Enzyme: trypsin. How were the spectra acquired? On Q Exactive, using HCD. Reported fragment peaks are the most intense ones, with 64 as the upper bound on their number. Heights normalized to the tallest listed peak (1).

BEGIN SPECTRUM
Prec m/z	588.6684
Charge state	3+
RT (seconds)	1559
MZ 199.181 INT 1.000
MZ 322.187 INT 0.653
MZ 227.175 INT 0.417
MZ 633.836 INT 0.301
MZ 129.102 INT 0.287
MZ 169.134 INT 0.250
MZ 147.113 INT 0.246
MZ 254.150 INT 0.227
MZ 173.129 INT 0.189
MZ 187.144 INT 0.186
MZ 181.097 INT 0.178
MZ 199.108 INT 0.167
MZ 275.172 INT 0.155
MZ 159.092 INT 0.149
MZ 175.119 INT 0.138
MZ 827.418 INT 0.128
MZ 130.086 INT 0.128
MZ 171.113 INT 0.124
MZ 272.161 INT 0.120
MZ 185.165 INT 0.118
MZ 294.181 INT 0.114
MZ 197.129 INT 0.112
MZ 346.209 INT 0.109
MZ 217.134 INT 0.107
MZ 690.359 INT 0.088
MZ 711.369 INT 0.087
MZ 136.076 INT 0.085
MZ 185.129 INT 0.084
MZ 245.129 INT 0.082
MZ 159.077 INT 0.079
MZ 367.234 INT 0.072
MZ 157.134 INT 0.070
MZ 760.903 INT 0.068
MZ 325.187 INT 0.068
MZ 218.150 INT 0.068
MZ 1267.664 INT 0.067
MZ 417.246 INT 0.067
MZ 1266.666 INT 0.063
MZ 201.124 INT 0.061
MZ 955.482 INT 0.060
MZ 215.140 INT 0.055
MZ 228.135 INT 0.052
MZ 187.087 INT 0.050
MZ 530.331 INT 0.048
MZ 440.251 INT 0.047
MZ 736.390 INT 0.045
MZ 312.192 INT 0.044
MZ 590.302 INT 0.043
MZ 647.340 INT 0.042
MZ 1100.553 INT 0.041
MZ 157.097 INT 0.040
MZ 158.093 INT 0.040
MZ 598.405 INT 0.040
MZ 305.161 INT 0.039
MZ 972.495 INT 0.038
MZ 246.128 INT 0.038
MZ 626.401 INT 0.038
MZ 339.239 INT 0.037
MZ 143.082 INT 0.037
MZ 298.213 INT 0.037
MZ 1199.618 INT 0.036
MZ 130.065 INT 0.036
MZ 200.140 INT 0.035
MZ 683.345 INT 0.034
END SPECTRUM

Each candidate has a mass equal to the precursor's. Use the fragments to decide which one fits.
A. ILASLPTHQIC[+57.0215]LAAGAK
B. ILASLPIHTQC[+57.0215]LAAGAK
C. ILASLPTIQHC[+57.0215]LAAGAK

Select C (ILASLPTIQHC[+57.0215]LAAGAK).

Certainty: 99%
Identified fragments: a2 at 199.181, b2 at 227.175, y12^2 at 633.836, y1-H2O at 129.102, y1 at 147.113, int LAS-H2O at 254.150, int TI-CO at 187.144, int PT-H2O at 181.097, int PT at 199.108, y3 at 275.172, y8 at 827.418, y1-NH3 at 130.086, int PT-CO at 171.113, int LAS at 272.161, int LPT-H2O at 294.181, int TI-H2O at 197.129, y4 at 346.209, y7 at 690.359, int LA at 185.129, int AS at 159.077, b4-H2O at 367.234, int LA-CO at 157.134, y15-NH3^2 at 760.903, y2 at 218.150, y12 13C at 1267.664, y5 at 417.246, y12 at 1266.666, y2-NH3 at 201.124, y9 at 955.482, int TI at 215.140, y6 at 530.331, int PTIQ at 440.251, int LPT at 312.192, int AA at 143.082, b3 at 298.213, y2-H2O at 200.140